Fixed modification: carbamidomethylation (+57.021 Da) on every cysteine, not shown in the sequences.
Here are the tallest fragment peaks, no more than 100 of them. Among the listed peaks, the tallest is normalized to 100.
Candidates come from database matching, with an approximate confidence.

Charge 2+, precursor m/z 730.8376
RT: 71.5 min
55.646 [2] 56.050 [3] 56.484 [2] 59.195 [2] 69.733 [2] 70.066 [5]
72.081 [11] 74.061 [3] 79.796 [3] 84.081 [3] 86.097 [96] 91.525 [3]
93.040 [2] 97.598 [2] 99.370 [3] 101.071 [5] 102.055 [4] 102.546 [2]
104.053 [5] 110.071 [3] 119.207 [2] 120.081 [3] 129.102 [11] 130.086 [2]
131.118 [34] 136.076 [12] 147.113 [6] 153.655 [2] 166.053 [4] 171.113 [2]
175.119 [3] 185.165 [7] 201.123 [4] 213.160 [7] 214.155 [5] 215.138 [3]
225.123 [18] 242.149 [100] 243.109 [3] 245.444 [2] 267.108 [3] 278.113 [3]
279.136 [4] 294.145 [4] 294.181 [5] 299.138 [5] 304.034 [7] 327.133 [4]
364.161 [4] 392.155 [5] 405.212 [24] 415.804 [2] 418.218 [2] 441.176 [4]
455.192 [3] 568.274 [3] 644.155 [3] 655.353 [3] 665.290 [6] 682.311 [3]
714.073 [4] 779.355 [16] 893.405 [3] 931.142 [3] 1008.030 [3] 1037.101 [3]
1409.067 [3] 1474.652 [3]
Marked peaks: 147.113 (y1 +K), 294.181 (y2 +F), 779.355 (y7), 893.405 (y8 +N), 242.149 (b2 +LQ), 405.212 (b3 +Y), 568.274 (b4 +Y), 682.311 (b5 +N), 129.102 (y1-H2O), 130.086 (y1-NH3), 225.123 (b2-NH3), 665.290 (b5-NH3), 214.155 (a2), 278.113 (int(YN)), 299.138 (int(YY-CO)), 327.133 (int(YY)), 441.176 (int(YYN)), 455.192 (int(QYY)), 70.066 (imm P), 84.081 (imm K-NH3), 86.097 (imm L/I), 101.071 (imm Q), 120.081 (imm F), 136.076 (imm Y)
Top candidate: LQYYNPSDDAFK (prob. 99%)
Modifications: none; Molecular formula: C67H93N15O22; Calculated monoisotopic mass: 1459.6620 Da; Mass error: -0.9 ppm; Bond coverage: 6 of 11; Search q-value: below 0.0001; Measured neutral mass: 1459.661 Da; Order taken from the database: L1-Q2, P6-A10

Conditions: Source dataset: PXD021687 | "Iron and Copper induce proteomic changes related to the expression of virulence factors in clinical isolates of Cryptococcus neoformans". Species: Cryptococcus neoformans VNI. Protein digestion was performed with trypsin. What were the spectra measured on? Q Exactive HF.